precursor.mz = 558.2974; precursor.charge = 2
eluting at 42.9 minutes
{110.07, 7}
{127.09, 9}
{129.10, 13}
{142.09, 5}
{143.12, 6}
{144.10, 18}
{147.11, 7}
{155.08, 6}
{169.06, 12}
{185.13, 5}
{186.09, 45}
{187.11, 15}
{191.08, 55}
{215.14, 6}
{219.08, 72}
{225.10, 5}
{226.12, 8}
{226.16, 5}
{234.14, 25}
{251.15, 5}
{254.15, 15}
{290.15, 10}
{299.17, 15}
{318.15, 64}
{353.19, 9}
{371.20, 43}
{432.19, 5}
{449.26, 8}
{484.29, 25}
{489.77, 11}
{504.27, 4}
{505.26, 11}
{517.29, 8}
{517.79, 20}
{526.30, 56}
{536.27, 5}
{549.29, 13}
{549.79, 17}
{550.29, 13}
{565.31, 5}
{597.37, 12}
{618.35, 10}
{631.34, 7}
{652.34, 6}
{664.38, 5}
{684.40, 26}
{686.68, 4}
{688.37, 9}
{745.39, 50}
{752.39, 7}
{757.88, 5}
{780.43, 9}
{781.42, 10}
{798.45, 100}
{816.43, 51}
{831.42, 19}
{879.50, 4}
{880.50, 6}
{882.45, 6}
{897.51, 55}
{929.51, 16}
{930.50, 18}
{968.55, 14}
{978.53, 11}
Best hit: M(ox)AVNSIIHSK
How sure: 99%
Calculated monoisotopic mass: 1114.5805 Da
Share of listed intensity explained: 66%
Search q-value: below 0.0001
Observed mass: 1114.580 Da
Annotated peaks: 798.45 is y7 | 219.08 is b2 | 318.15 is b3 | 526.30 is prec-CH4SO²⁺ | 897.51 is y8 | 191.08 is a2 | 745.39 is b7 | 371.20 is y3 | 684.40 is y6 | 234.14 is y2 | 484.29 is y4 | 549.79 is prec-H2O²⁺ iso1 | 254.15 is b3-CH4SO | 968.55 is y9 | 549.29 is prec-H2O²⁺ | 129.10 is y1-H2O | 597.37 is y5 | 290.15 is a3 | 781.42 is y7-NH3 | 780.43 is y7-H2O | 353.19 is y3-H2O | 449.26 is y8²⁺ | 110.07 is imm. H | 147.11 is y1 | 880.50 is y8-NH3 | 882.45 is b8 | 155.08 is b2-CH4SO | 225.10 is internal-HS | 432.19 is b4 | 251.15 is internal-IH | 879.50 is y8-H2O

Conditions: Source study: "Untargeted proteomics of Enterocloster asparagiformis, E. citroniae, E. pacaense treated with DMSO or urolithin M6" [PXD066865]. Recorded for this sample: material: cell lysate; treatment: vehicle (DMSO); time: 4 h. Digested with trypsin. Acquisition instrument: Orbitrap Fusion.